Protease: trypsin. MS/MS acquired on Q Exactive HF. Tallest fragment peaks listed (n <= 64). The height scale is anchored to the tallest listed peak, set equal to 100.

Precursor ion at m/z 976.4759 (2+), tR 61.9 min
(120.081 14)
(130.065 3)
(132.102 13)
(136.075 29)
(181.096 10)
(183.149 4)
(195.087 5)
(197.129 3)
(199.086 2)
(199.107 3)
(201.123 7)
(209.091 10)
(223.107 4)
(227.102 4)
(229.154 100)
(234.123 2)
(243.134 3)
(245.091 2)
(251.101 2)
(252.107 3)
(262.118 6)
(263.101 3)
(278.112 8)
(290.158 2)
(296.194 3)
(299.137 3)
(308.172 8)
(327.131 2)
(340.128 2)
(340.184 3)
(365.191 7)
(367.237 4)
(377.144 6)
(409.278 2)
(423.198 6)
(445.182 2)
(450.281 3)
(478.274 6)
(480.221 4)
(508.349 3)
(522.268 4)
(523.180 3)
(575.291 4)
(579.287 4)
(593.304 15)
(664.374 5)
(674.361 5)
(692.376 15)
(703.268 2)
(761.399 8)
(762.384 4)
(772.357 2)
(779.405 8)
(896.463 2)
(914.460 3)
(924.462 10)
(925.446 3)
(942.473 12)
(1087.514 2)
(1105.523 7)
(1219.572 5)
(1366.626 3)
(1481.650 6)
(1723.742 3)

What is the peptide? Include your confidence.
LGHGLDVSYYNFDIEPL
How sure: 99%

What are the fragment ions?
imm. F	120.081
y1	132.102
imm. Y	136.075
int GH	195.087
int EP-CO	199.107
int EP-H2O	209.091
int SY-CO	223.107
int EP	227.102
y2	229.154
int NF-CO	234.123
int IE	243.134
int SY	251.101
int GHG	252.107
int NF	262.118
int FD	263.101
int YN	278.112
b3-H2O	290.158
int YY-CO	299.137
b3	308.172
int YY	327.131
y3-H2O	340.184
b4	365.191
int NFD	377.144
int HGLD	423.198
a5	450.281
b5	478.274
b6-H2O	575.291
b6	593.304
a7	664.374
b7-H2O	674.361
b7	692.376
b8-H2O	761.399
b8	779.405
b9-H2O	924.462
b9	942.473
b10-H2O	1087.514
b10	1105.523
b11	1219.572
b12	1366.626
b13	1481.650

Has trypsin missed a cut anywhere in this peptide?
Missed sites: 0.